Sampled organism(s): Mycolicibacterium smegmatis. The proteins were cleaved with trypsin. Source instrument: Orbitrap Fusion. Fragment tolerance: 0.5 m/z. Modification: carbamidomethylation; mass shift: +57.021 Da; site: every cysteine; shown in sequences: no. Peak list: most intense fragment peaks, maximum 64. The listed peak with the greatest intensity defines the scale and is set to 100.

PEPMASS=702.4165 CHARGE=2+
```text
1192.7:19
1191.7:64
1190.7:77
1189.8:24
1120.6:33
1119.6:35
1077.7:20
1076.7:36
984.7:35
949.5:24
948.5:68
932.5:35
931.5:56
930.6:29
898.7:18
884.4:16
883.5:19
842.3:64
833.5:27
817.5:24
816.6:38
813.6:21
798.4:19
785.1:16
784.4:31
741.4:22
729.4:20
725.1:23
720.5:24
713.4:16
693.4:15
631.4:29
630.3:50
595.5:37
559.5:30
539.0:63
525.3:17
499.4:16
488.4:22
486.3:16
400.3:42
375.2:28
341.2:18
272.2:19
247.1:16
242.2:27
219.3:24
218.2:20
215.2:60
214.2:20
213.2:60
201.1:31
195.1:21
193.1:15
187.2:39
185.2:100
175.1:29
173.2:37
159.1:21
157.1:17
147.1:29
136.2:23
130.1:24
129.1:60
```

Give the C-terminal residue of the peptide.
Arginine, symbol R.

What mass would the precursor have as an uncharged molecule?
Applying (m/z − 1.00728) × 2 yields 1402.818 Da.

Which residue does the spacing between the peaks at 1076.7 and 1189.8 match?
They sit 113.1 apart, and that matches leucine or isoleucine (L/I) (residue mass 113.1).

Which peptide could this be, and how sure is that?
TLIKDLSFTLPR
Match probability: 0.99

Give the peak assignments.
ion	m/z
y1	175.1
y2	272.2
y4	486.3
y6	720.5
y7	833.5
y8	948.5
y9	1076.7
y9^2+	539.0
y10	1189.8
y10^2+	595.5
b2	215.2
y1-H2O	157.1
y8-H2O	930.6
a2	187.2
precursor-H2O^2+	693.4
y8 iso1	949.5
y9 iso1	1077.7

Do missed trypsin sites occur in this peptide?
Count: 1. Location: after K4.

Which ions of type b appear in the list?
b2.